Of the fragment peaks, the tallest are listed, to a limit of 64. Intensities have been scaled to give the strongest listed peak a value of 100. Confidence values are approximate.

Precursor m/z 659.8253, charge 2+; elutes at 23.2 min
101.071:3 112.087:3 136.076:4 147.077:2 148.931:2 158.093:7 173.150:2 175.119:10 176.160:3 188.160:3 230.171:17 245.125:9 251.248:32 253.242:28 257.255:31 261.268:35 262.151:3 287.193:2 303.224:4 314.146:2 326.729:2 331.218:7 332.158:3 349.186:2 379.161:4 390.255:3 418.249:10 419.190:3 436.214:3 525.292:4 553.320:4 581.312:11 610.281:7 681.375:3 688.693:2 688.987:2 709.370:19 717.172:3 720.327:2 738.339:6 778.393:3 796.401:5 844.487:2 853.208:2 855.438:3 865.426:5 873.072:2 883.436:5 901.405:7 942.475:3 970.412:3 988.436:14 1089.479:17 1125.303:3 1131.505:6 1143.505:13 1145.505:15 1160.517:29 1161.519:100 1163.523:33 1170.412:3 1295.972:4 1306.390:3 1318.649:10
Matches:
1. (tmt)-TSYQSSSSSR (very high)
Modified residues: a TMT 6/10/11-plex tag on the N-terminus; Monoisotopic mass: 1317.6364 Da; Error: -0.2 ppm; Explained intensity: 34%; Measured neutral mass: 1317.636 Da
Fragment annotation: 175.119 is y_1, 262.151 is y_2, 349.186 is y_3, 436.214 is y_4, 610.281 is y_6, 738.339 is y_7, 901.405 is y_8, 988.436 is y_9, 331.218 is b_1, 418.249 is b_2, 581.312 is b_3, 709.370 is b_4, 796.401 is b_5, 883.436 is b_6, 158.093 is y_1-NH3, 245.125 is y_2-NH3, 332.158 is y_3-NH3, 419.190 is y_4-NH3, 720.327 is y_7-H2O, 970.412 is y_9-H2O, 778.393 is b_5-H2O, 865.426 is b_6-H2O, 303.224 is a_1, 390.255 is a_2, 553.320 is a_3, 681.375 is a_4, 855.438 is a_6, 1318.649 is prec, 379.161 is int(SYQ), 101.071 is imm(Q), 112.087 is imm(R-NH3), 136.076 is imm(Y), 230.171 is tag ion

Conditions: Sample organism: Mytilus galloprovincialis. Recorded for this sample: run type: fraction series; material: gills; mixed conditions: control, solvent control (acetone) and TDCPP 10 µg/L at 7 and 28 days; extract: high pH reversed-phase peptide fraction; fraction: fraction 2. Digestion enzyme: trypsin. MS used: LTQ Orbitrap Elite.